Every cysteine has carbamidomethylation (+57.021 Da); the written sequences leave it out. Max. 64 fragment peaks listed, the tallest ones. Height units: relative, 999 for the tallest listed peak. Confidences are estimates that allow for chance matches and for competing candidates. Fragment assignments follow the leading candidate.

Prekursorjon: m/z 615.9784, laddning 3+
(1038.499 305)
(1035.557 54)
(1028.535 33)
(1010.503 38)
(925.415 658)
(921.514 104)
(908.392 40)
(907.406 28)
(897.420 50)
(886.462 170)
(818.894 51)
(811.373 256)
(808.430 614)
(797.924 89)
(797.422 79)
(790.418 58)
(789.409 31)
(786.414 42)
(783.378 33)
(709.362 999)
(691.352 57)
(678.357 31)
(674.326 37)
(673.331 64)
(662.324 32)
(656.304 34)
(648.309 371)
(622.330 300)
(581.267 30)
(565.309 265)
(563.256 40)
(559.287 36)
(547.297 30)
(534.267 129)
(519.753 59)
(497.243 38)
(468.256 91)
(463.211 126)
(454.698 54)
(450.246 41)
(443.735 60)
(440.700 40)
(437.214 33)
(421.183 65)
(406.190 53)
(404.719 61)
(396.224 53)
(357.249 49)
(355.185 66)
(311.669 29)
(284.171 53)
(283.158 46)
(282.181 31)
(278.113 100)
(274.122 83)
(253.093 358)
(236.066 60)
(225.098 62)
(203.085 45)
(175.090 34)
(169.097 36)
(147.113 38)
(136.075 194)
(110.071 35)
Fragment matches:
110.071  H immonium
136.075  Y immonium
147.113  y1
169.097  int PA
225.098  a2
253.093  b2
278.113  int NY
282.181  int PAL
283.158  y5^2
284.171  y2
311.669  y6^2
355.185  y7^2
396.224  int PALN
404.719  y8^2
406.190  b7^2
421.183  b4
450.246  y4-H2O
454.698  b8-NH3^2
463.211  b8^2
468.256  y4
519.753  b9^2
534.267  b5
547.297  y5-H2O
559.287  int PALNY
565.309  y5
622.330  y6
648.309  b6
673.331  int PALNYN
691.352  y7-H2O
709.362  y7
783.378  a7
790.418  y8-H2O
797.422  y15^2
797.924  y15^2 iso1
808.430  y8
811.373  b7
897.420  a8
907.406  b8-H2O
908.392  b8-NH3
921.514  y9
925.415  b8
1010.503  a9
1035.557  y10
1038.499  b9
Call: DHPALNYNIVSGPPSHK - 99%
Calculated mass: 1844.9169 Da
Matched intensity: 87%
From protein: Serine palmitoyltransferase 1 (SPTLC1, O15269)
Species: Homo sapiens
Precursor neutral mass: 1844.913 Da

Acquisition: Sample organism: Homo sapiens. Sample details: strain: U2OS; material: cells; genotype: overexpression of TMEM55B-GFP; extract: GFP immunoprecipitation, gel bands. Enzyme: trypsin. The measurements used Orbitrap Fusion Lumos as the mass spectrometer and HCD for fragmentation.